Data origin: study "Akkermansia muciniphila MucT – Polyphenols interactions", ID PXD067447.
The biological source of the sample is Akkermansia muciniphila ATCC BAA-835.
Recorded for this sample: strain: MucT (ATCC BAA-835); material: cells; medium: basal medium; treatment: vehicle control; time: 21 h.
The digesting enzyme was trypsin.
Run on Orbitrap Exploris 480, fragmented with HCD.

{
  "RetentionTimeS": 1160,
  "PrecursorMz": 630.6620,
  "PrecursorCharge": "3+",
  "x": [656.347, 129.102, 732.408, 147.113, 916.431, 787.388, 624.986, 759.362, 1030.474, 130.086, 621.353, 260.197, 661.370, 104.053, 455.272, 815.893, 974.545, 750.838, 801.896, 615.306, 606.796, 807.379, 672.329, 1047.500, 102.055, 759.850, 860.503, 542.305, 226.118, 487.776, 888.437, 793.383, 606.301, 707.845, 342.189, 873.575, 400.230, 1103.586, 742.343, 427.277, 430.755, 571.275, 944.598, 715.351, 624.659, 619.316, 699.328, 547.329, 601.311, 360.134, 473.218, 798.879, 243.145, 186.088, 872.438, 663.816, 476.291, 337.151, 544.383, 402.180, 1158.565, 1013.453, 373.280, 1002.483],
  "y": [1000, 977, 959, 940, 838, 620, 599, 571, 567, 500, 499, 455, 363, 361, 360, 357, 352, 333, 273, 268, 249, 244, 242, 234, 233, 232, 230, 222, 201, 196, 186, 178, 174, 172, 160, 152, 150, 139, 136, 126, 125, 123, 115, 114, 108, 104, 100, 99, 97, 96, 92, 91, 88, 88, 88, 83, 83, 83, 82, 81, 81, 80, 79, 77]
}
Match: RGQISNMENKANACILK
Est. probability: 99%
Elemental formula: C77H136N26O25S2
Calculated mass: 1888.9611 Da
Mass error: +1.6 ppm
Matched intensity: 80%
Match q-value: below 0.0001
Species: Akkermansia muciniphila
Fragment assignments:
mz,ion
102.06,imm(E)
104.05,imm(M)
129.10,y1-H2O
130.09,y1-NH3
147.11,y1
186.09,int(GQ)
243.15,int(NK)
260.20,y2
342.19,b3
360.13,int(ANAC)
373.28,y3
402.18,int(NACI)
427.28,a4
430.76,y8++
455.27,b4
476.29,y4
487.78,y9++
542.31,b5
547.33,y5
571.28,b10-NH3++
606.30,b11-H2O++
606.80,b11-NH3++
615.31,b11++
624.66,precursor-H2O+++
624.99,precursor-NH3+++
656.35,b6
661.37,y6
663.82,b12-NH3++
672.33,b12++
699.33,b13-NH3++
707.85,b13++
732.41,y7
750.84,b14-NH3++
787.39,b7
807.38,b15-NH3++
815.89,b15++
860.50,y8
872.44,b16++
888.44,a8
916.43,b8
974.55,y9
1002.48,a9
1013.45,b9-NH3
1030.47,b9
1103.59,y10
1158.57,b10